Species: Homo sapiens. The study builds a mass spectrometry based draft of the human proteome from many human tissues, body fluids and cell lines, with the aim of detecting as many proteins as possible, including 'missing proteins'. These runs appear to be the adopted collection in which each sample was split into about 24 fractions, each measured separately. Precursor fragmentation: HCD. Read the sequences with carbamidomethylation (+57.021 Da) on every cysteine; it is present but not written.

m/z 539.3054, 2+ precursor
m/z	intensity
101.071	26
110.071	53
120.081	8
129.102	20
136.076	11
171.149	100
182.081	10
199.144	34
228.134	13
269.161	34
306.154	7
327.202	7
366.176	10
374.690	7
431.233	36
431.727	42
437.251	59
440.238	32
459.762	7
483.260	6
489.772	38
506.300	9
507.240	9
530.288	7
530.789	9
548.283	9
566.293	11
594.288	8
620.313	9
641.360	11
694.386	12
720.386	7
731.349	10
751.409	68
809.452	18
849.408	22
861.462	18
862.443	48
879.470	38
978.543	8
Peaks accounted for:
  171.149 a2
  751.409 y7
  437.251 y4
  110.071 Imm-H
  862.443 y8-NH3
  431.727 y8-NH3++
  489.772 y9++
  879.470 y8
  431.233 y8-H2O++
  269.161 y2
  199.144 b2
  440.238 y8++
  101.071 Imm-Q
  861.462 y8-H2O
  809.452 b8
  228.134 internal VQ
  694.386 y6
  641.360 b6
  566.293 y5
  530.789 precursor-NH3++
  548.283 y5-H2O
  978.543 y9
  327.202 b3
  306.154 internal PAH
First choice: VVQGKEPAHL, 99%
Modifications: none | Calculated monoisotopic mass: 1076.5978 Da | Precursor mass error: -1.5 ppm | Matched intensity: 82% | Cleavages seen: 7 of 9 | Protein's organism: Homo sapiens | Precursor neutral mass: 1076.596 Da | Order not fixed by the main ion series: P7-A8, H9-L10